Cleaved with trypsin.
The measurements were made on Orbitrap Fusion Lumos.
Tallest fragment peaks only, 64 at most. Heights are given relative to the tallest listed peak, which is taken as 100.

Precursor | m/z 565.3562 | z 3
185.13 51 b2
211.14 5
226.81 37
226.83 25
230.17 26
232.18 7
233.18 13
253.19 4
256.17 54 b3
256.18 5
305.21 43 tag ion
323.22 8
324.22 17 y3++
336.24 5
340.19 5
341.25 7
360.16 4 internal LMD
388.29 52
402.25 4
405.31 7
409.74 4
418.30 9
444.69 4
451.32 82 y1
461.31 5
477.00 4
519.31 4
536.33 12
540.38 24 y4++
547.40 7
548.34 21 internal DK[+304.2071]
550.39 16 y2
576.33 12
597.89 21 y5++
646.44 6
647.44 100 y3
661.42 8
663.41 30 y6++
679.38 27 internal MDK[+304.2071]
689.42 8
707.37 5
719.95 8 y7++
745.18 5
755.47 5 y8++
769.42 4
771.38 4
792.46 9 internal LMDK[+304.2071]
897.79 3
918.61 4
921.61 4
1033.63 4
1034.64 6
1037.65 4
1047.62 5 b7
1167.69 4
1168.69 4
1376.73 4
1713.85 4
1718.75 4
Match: IAALMDK[+304.2071]PVK[+304.2071] - confident
Mods: a TMTpro tag on K7 and a TMTpro tag on K10
Calculated mass: 1693.0457 Da
Precursor error: +0.6 ppm
Matched intensity: 59%
Neutral mass: 1693.047 Da